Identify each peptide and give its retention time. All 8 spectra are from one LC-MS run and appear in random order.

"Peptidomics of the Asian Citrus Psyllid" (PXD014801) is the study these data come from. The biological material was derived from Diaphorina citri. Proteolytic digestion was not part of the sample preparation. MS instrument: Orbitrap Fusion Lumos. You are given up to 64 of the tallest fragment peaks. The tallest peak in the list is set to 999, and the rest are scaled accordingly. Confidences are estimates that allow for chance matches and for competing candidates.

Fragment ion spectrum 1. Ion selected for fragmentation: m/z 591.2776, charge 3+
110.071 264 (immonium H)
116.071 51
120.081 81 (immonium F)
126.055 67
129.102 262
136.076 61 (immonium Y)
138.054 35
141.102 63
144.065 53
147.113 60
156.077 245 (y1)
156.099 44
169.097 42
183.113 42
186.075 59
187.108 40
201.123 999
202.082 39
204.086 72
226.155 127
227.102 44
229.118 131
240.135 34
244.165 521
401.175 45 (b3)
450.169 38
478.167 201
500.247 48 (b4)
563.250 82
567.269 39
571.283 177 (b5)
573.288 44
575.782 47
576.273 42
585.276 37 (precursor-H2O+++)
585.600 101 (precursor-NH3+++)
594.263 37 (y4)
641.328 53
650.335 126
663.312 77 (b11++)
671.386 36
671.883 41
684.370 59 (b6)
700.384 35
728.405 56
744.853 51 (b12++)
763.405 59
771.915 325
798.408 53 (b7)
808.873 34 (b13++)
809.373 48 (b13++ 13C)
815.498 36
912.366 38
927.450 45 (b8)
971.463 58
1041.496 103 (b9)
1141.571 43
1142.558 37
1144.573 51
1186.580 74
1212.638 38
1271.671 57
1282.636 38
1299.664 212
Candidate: REDVALNENHFYQH
ID confidence: 99%
Recorded at 24.3 min

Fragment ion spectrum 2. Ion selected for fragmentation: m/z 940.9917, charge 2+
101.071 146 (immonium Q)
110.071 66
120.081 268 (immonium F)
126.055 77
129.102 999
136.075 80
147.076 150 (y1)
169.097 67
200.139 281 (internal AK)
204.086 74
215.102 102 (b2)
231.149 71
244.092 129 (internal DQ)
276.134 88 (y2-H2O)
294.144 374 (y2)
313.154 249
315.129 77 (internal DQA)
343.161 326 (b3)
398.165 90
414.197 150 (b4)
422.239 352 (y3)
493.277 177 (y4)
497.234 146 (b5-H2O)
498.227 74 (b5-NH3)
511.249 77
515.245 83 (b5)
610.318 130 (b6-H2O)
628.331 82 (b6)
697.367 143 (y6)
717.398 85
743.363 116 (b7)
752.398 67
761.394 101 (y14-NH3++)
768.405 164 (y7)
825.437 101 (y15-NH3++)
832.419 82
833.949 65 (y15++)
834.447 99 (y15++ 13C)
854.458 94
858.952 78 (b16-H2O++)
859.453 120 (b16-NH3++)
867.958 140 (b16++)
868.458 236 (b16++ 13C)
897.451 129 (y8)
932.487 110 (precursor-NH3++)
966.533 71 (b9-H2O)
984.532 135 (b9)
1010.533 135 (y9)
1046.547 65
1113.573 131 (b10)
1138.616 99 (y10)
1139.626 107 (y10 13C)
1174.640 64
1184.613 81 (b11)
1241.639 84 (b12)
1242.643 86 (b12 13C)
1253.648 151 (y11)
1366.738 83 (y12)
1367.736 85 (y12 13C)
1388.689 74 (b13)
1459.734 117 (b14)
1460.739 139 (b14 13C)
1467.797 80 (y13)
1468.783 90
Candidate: VDQATLDKLEAGFAKFQ
ID confidence: 99%
Recorded at 42.3 min

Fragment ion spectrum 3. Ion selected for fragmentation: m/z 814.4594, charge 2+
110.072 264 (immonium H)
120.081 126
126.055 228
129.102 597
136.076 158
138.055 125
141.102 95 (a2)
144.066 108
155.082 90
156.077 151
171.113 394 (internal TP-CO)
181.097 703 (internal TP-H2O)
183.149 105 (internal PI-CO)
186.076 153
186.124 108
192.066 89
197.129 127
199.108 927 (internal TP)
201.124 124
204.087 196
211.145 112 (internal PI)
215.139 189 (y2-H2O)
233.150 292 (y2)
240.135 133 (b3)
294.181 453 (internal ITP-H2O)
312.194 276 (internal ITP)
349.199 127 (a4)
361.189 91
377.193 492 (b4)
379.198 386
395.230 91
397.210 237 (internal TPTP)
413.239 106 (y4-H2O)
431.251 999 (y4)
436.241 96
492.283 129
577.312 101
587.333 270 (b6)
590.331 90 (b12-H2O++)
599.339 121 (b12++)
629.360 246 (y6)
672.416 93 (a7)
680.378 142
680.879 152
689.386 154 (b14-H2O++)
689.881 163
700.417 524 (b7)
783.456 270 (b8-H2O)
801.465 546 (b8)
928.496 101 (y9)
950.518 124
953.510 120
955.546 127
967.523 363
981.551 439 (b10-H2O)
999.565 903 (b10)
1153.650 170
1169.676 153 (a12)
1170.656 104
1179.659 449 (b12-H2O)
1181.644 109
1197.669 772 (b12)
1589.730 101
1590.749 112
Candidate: APAHPIITPTPTPTIT
ID confidence: 99%
Recorded at 34.0 min

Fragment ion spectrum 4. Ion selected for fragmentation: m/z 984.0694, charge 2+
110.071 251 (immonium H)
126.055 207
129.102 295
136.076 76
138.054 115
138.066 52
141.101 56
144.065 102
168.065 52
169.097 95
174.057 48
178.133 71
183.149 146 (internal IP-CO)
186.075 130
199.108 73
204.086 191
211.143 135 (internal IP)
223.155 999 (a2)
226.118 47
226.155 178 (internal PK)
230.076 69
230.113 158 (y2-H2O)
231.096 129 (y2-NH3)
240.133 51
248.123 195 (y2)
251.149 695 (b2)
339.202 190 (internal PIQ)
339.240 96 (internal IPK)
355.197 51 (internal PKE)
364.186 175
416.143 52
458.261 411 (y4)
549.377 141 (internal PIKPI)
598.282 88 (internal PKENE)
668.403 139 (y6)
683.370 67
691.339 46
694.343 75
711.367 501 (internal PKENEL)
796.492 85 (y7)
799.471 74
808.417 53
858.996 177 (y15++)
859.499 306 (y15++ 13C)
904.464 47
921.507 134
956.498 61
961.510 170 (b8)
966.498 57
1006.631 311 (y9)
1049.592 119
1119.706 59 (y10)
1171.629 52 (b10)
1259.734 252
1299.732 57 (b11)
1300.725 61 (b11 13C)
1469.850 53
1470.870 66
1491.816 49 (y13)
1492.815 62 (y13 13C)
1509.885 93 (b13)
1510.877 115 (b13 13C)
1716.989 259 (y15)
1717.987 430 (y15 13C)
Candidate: HIPKENELPIKPIPIQT
ID confidence: 99%
Recorded at 36.3 min

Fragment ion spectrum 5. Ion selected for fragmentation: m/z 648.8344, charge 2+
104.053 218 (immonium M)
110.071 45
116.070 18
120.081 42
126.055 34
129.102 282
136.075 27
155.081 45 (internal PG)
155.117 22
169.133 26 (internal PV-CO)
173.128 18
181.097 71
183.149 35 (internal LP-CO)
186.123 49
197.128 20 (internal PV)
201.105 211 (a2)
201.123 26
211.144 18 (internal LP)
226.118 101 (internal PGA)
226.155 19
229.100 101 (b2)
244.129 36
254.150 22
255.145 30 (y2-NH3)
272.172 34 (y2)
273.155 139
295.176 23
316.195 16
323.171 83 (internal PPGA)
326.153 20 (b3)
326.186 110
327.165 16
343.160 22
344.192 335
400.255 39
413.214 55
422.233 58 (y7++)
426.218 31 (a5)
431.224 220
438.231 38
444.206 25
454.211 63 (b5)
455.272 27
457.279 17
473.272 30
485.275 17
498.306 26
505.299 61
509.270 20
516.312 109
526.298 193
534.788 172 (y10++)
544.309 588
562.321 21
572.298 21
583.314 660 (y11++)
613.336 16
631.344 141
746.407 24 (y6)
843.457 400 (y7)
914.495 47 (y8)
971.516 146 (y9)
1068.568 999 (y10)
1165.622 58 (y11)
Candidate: MPPGAPVMMLPR
ID confidence: 99%
Recorded at 39.1 min

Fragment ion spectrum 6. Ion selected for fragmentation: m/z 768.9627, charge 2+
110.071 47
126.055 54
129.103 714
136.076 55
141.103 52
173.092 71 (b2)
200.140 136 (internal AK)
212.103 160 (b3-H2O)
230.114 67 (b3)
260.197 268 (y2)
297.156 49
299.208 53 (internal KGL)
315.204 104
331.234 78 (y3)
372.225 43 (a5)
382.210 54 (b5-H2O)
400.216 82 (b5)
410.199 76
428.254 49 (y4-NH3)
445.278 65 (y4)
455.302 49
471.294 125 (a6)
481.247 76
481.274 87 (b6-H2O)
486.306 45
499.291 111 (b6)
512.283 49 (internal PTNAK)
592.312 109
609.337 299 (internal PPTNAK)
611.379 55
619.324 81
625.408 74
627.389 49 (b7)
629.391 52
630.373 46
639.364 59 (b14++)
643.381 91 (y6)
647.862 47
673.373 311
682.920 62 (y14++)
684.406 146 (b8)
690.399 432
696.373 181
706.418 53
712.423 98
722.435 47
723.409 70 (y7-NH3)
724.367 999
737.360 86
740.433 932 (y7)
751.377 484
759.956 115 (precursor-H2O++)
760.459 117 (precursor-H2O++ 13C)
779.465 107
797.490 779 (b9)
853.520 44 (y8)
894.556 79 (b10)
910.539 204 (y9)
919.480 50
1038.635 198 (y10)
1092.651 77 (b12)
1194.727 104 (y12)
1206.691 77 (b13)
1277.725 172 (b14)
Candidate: ATGLGVKGLPPTNAKL
ID confidence: 99%
Recorded at 33.1 min

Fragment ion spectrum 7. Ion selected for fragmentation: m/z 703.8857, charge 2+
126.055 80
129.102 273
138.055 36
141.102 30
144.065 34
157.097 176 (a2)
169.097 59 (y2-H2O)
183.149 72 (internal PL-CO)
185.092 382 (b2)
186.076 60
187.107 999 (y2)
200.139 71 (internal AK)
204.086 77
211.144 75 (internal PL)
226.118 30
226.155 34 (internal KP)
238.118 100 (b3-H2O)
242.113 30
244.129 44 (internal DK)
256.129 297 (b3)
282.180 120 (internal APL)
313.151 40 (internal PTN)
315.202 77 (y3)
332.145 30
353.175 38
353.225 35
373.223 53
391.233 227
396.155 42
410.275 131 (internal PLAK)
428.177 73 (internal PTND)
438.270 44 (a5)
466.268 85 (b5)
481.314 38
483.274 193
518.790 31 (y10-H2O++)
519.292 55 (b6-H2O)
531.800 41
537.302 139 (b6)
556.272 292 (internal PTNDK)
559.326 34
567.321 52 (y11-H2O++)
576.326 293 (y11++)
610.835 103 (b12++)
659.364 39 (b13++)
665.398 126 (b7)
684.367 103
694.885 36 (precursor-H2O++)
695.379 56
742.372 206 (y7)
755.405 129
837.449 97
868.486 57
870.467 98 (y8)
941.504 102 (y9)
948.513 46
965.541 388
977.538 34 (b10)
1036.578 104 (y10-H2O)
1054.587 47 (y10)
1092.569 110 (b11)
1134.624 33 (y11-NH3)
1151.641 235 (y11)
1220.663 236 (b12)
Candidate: SPAPLAKPTNDKPA
ID confidence: 99%
Recorded at 18.5 min

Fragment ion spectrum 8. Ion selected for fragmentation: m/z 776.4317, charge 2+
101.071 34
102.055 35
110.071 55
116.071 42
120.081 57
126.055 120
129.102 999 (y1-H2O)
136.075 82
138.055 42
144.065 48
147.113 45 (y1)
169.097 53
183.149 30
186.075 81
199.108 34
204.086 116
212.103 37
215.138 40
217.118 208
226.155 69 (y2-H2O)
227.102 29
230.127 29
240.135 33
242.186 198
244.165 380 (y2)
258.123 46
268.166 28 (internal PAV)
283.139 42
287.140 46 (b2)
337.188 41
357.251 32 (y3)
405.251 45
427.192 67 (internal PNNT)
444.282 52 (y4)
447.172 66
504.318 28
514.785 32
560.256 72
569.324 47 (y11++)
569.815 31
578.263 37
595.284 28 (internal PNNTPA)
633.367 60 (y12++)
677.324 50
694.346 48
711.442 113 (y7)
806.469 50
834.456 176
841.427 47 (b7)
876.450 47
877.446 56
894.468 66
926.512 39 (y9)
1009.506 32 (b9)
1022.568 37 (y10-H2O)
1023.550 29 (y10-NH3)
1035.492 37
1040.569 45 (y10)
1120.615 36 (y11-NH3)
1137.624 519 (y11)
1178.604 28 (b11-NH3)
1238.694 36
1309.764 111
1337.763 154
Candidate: [+42.0106]-MLKPNNTPAVSLPK
ID confidence: 99%
Recorded at 36.3 min